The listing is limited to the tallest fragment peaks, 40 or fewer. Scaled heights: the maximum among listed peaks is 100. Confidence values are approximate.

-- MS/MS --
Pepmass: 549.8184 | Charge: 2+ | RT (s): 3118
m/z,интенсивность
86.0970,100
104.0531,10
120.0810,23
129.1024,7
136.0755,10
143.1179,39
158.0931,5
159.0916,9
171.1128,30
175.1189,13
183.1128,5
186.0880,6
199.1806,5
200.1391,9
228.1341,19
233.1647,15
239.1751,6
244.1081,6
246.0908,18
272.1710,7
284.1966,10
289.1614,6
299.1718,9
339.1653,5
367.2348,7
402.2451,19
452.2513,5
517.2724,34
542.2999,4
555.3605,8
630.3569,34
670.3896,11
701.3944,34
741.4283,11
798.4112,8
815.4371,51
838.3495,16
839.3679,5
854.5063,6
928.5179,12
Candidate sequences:
1. GLLNALDINR [0.99]
Formula: C47H83N15O15
Calculated monoisotopic mass: 1097.6193 Da
Precursor error: +2.7 ppm
Backbone bonds with an ion: 8 of 9
Source protein: Ornithine aminotransferase (PSYICH_LOCUS10401, A0A9P0CVX1)
Residues the ladder does not order: G1-L2
Peak labels: immonium L/I (86.0970) | a2 (143.1179) | y1-NH3 (158.0931) | b2 (171.1128) | y1 (175.1189) | internal NA (186.0880) | internal LN-CO (200.1391) | internal LN (228.1341) | b3 (284.1966) | y2 (289.1614) | internal LNA (299.1718) | y3 (402.2451) | b5-NH3 (452.2513) | y4 (517.2724) | y5 (630.3569) | y6 (701.3944) | y7-NH3 (798.4112) | y7 (815.4371) | y8 (928.5179)

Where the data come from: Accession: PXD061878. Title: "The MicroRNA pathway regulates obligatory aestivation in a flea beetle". In terms of species, the sample is from Psylliodes chrysocephalus. The study asks whether the microRNA pathway regulates obligatory summer dormancy (aestivation) in the cabbage stem flea beetle. Female adults fed dsRNA against Dicer-1 and Drosha, or control dsRNA against GFP, were sampled before aestivation (5 days) and during aestivation (15 days), with controls also at 30 days. Whole-body proteomes were compared by label-free quantification. Experimental condition: material: whole body, adult females (pool of 4). Protease: trypsin. Setup: Q Exactive, HCD.